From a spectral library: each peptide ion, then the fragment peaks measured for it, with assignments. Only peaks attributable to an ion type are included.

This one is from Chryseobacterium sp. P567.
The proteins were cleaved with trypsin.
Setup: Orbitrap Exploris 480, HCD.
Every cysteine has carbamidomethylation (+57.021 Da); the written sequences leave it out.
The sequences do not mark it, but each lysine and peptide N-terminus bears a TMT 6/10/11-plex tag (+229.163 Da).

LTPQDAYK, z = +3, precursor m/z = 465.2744
444.302 | 100 <b2>
376.276 | 77 <y1>
539.339 | 62 <y2>
136.076 | 43 <immonium Y>
230.170 | 30 <tag ion>
784.439 | 24 <b5>
343.254 | 22 <b1>
341.145 | 20 <int(PQD)>
725.402 | 19 <y4>
610.375 | 18 <y3>
226.118 | 11 <int(PQ)>
426.291 | 11 <b2-H2O>
358.265 | 9 <y1-H2O>
669.413 | 7 <b4>
416.306 | 7 <a2>
315.259 | 6 <a1>
767.414 | 6 <b5-NH3>
855.478 | 6 <b6>
641.419 | 3 <a4>
836.435 | 3 <y5-NH3>
270.173 | 3 <y2++>
707.391 | 2 <y4-H2O>
Assignment confidence: very strong, 99%

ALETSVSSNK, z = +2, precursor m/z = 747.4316
230.170 | 100 <tag ion>
301.207 | 37 <b1>
543.333 | 30 <b3>
376.275 | 30 <y1>
664.381 | 28 <y4>
951.528 | 24 <y7>
414.291 | 22 <b2>
731.413 | 21 <b5>
1080.571 | 20 <y8>
1193.658 | 19 <y9>
738.428 | 19 <precursor-H2O++>
850.481 | 17 <y6>
577.349 | 16 <y3>
644.381 | 15 <b4>
830.481 | 15 <b6>
738.920 | 14 <precursor-NH3++>
273.212 | 11 <a1>
490.319 | 10 <y2>
763.450 | 9 <y5>
917.517 | 9 <b7>
1118.589 | 6 <b9>
713.401 | 6 <b5-H2O>
386.296 | 6 <a2>
515.342 | 6 <a3>
802.484 | 5 <a6>
1004.543 | 5 <b8>
812.467 | 5 <b6-H2O>
Assignment confidence: very strong, 99%